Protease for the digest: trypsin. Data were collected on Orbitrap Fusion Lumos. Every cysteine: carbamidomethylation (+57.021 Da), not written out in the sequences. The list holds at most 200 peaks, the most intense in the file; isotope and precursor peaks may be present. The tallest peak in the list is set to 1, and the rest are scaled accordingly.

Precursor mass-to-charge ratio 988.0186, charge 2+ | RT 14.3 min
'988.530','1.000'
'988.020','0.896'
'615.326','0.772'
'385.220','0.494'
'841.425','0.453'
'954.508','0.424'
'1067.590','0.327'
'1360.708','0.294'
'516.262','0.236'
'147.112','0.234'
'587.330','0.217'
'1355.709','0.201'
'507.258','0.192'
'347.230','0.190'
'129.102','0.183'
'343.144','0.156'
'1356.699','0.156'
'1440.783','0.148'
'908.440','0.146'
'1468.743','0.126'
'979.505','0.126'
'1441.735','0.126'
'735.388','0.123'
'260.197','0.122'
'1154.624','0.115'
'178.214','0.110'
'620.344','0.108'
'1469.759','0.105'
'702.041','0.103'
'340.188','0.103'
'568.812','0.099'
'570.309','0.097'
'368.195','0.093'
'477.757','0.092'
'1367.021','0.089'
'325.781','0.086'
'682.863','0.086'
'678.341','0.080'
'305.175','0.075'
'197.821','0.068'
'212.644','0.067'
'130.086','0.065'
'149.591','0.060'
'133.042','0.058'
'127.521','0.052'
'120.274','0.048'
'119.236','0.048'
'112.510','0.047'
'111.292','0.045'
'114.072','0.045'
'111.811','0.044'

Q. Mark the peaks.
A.
129.102: y1-H2O
130.086: y1-NH3
133.042: imm. C(cam)
147.112: y1
260.197: y2
340.188: int. PEL
347.230: y3
368.195: b3-NH3
385.220: b3
477.757: b8++
507.258: y4
516.262: b4
568.812: b10-H2O++
587.330: a5
615.326: b5
620.344: y5
841.425: b7
908.440: y8
954.508: b8
979.505: p-NH3++
988.020: p++
988.530: p++ 13C
1067.590: b9
1154.624: b10
1355.709: b12
1360.708: y12

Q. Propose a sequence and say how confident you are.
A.
1. RIDMVPELLSSNLCSLK | 0.99

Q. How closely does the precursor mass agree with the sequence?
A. The theoretical value, m/z 988.0212, yields a relative error of -2.6 ppm.

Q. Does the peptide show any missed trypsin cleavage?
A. 1 found, after R1.